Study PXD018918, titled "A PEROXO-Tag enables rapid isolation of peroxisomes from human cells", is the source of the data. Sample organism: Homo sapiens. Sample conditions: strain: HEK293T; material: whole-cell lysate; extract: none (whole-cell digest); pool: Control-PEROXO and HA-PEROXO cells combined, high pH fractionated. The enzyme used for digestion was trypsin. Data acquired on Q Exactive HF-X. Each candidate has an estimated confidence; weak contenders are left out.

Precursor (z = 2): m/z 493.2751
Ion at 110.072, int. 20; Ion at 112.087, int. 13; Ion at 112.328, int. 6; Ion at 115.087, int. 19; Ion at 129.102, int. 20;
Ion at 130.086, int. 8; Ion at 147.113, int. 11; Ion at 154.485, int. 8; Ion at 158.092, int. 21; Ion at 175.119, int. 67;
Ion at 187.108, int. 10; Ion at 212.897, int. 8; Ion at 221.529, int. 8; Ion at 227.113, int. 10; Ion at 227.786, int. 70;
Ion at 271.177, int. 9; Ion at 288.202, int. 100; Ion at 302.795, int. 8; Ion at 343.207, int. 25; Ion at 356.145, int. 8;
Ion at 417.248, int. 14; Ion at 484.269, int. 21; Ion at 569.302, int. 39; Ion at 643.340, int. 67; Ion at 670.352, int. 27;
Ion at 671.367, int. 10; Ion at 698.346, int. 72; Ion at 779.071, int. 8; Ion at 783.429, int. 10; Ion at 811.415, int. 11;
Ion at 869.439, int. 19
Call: VSRPEELR
ID confidence: 98%
Other possibilities: -
PTMs: none
Matched intensity: 69%
Taxon: Homo sapiens
Neutral mass: 984.536 Da
Specificity: one end was not made by the enzyme
Matched peaks: 288.202 -> y(2), 698.346 -> b(6), 643.340 -> y(5), 175.119 -> y(1), 569.302 -> b(5), 670.352 -> a(6), 343.207 -> b(3), 158.092 -> y(1)-NH3, 484.269 -> precursor-H2O++, 869.439 -> y(7)-NH3, 417.248 -> y(3), 112.087 -> Imm-R-NH3, 187.108 -> b(2), 271.177 -> y(2)-NH3, 356.145 -> int(PEE)